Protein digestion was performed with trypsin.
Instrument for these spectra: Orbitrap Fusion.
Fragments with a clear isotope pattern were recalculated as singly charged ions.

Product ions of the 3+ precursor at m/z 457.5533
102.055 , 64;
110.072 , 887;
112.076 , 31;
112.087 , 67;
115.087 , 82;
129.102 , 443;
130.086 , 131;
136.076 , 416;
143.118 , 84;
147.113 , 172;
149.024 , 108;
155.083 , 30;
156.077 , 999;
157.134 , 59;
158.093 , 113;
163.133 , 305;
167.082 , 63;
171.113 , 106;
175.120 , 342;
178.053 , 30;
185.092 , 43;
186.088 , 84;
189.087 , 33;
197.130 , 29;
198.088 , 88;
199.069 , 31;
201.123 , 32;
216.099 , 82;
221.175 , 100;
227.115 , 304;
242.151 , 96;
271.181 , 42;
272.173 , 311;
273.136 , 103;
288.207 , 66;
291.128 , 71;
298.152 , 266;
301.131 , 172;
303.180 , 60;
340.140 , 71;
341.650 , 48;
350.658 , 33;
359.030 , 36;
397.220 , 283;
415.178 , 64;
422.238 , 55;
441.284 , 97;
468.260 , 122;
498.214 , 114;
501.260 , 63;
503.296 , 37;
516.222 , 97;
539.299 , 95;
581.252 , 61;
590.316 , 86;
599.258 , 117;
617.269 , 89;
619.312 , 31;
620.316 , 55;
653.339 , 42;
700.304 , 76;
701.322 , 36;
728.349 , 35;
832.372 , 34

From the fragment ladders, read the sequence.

Converting the precursor at m/z 457.5533 (3+) to neutral mass gives 1369.638 Da.

Start at 19.018 (water plus a proton) and follow the y series from the C-terminus:
y1 156.077: +137.059 = H
y2 227.115: +71.038 = A
y3 298.152: +71.037 = A
y4 397.220: +99.068 = V
y5 468.260: +71.040 = A
y6 539.299: +71.039 = A
y7 653.339: +114.040 = N
Last y ion to whole peptide (MH+): 717.31 = residues left unassigned

b ions, from the N-terminus, starting at a proton (1.007):
b2 301.131: +300.124 = a gap (could be H + Y, or N + W, in either order)
b(n) 415.178: +114.047 = perhaps N, or G + G
b(n) 516.222: +101.044 = T
b(n) 617.269: +101.047 = T
b(n) 832.372: +215.103 = a gap (could be N + T, or Q + S, in either order)

Across the two ladders, b 617.269 to the complement of y 653.339: 101.04 = T

From these steps alone: {300.124}{114.047}TTTNAAVAAH.

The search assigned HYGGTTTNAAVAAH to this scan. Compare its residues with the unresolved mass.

300.124 = HY (calculated 300.122)
114.047 = GG (calculated 114.043)
Peptide mass: 1369.637 Da (calculated).

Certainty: 0.99
Identified fragments:
y1	156.077
y2	227.115
y3	298.152
y4	397.220
y5	468.260
y6	539.299
y7	653.339
b2	301.131
b4	415.178
b5	516.222
b6	617.269
b8	832.372
b3-H2O	340.140
b5-H2O	498.214
b6-H2O	599.258
b7-H2O	700.304
b7-H2O^2+	350.658
a2	273.136
internal-AV-CO	143.118
internal-NA-CO	158.093
internal-AV	171.113
internal-NA	186.088
internal-TN-H2O	198.088
internal-TN	216.099
internal-AAV	242.151
imm H	110.072
imm Y	136.076